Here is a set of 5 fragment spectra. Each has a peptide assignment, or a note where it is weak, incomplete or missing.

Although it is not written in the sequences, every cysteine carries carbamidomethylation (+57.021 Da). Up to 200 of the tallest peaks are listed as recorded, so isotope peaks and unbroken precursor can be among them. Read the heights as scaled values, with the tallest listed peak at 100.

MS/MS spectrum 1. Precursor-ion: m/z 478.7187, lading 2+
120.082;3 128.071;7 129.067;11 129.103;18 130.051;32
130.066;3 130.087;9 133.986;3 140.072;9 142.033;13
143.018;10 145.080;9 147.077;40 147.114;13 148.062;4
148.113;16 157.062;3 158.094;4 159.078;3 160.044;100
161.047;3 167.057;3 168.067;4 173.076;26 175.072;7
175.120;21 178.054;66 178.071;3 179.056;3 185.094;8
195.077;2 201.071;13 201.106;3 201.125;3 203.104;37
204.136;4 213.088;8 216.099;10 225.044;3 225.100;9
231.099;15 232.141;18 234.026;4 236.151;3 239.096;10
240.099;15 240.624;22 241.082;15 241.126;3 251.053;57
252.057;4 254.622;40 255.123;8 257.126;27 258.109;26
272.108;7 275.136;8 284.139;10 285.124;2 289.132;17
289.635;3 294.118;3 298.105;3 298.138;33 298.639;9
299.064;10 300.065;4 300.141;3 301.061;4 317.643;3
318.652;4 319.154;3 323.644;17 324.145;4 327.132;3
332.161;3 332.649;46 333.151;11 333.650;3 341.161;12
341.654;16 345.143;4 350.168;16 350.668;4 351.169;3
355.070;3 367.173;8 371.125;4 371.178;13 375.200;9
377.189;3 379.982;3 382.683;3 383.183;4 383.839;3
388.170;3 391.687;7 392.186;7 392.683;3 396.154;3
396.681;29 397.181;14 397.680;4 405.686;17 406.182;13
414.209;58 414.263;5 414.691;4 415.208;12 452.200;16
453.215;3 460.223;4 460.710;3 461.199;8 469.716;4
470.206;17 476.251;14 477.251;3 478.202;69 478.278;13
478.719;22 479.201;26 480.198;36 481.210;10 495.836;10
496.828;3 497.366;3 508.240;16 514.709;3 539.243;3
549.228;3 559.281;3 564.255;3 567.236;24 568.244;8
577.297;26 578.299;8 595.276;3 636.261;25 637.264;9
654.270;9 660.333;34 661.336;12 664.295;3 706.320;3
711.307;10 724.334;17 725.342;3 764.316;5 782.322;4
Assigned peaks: no ion series assigned
Peptide call: unidentified
Measured neutral mass: 955.423 Da

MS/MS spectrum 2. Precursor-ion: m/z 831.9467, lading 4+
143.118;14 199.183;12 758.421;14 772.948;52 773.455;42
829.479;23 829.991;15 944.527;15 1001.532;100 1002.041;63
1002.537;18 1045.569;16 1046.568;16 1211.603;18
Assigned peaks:
m/z 1001.532: b9
m/z 1002.537: b9 isotope
m/z 1211.603: y11
Peptide call: DLLAMTSLRRLSINLSSQNTDFEVVSSLSK, probability 35% or something unlisted, probability 65%
Measured neutral mass: 3323.758 Da

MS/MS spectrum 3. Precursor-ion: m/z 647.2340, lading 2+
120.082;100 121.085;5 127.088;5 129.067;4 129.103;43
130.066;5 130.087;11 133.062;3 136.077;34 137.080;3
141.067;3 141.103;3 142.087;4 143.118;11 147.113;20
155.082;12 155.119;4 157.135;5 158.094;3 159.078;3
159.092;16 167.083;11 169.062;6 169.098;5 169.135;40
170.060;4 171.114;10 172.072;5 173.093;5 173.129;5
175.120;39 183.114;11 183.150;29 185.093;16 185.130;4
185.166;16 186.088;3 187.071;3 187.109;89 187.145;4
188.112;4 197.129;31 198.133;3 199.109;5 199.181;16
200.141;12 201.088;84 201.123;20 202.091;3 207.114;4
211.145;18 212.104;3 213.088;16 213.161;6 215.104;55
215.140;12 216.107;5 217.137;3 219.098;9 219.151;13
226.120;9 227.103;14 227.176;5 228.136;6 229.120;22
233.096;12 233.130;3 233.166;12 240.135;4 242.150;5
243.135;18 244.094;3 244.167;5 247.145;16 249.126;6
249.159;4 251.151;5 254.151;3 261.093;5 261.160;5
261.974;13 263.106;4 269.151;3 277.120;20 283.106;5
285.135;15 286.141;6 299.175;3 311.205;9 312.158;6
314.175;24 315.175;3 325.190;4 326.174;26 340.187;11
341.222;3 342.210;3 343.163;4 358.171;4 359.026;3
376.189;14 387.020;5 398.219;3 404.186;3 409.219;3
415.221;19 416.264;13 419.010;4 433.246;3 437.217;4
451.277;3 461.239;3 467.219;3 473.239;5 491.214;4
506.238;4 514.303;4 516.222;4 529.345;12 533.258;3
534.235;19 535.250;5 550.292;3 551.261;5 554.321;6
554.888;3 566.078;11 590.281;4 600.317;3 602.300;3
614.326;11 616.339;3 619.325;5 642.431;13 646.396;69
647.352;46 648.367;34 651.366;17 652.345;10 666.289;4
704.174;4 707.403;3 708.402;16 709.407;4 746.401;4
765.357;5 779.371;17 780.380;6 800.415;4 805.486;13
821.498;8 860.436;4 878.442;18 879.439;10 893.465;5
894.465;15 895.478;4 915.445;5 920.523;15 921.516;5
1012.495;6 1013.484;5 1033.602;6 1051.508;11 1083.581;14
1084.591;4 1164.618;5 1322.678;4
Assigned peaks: no ion series assigned
Peptide call: none found
Measured neutral mass: 1292.453 Da

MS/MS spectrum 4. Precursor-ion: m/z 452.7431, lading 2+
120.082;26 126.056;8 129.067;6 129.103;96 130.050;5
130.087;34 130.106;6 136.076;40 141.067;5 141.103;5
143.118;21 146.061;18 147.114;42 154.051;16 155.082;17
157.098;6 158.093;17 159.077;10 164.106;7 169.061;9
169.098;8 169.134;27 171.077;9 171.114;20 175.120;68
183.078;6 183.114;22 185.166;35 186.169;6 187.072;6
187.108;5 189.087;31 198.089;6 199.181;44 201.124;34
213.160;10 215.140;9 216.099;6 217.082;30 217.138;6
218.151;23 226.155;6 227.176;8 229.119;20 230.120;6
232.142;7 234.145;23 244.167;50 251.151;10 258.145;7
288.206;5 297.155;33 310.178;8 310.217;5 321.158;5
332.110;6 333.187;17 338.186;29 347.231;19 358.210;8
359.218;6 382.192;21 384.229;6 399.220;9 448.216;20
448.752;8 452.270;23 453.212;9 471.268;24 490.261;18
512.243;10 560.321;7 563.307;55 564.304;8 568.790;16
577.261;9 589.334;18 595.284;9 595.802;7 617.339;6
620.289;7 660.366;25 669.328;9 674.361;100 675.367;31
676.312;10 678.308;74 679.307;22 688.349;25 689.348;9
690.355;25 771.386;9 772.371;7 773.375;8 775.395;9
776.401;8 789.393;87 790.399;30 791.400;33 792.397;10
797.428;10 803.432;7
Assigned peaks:
m/z 158.093: y1-17
m/z 175.120: y1
m/z 199.181: a2
m/z 216.099: y4-17^2
m/z 227.176: b2
m/z 310.217: b3-18
m/z 333.187: y3
m/z 448.216: y4
m/z 577.261: y5
m/z 678.308: y6
m/z 679.307: y6 isotope
m/z 773.375: y7-18
m/z 791.400: y7
m/z 792.397: y7 isotope
Peptide call: ILTEDSAR, probability 95%
Elemental formula: C37H65N11O15 | Intensity explained: 18% | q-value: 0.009 | Measured neutral mass: 903.472 Da

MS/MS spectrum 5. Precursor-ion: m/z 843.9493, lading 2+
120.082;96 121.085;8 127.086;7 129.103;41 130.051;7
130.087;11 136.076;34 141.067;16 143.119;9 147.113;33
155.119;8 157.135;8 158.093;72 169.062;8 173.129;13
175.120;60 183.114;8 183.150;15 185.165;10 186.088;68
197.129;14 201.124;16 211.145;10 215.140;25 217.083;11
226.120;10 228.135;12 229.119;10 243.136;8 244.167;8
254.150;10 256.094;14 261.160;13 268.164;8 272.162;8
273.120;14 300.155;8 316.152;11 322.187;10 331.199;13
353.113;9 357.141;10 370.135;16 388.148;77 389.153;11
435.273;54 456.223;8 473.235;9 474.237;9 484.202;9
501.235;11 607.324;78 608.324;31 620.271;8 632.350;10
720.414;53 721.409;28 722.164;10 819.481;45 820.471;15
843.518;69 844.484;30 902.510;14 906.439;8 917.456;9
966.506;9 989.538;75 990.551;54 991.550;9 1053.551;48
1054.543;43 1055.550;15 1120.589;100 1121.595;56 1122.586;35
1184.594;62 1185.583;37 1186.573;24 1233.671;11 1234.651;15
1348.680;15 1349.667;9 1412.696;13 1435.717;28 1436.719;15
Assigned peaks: no ion series assigned
Peptide call: unknown
Measured neutral mass: 1685.884 Da

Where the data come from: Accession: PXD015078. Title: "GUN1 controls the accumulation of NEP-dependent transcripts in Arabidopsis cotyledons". This one is from Arabidopsis thaliana. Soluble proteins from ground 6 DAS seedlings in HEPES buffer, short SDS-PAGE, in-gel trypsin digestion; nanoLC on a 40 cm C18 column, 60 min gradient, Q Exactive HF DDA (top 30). Enzyme: trypsin.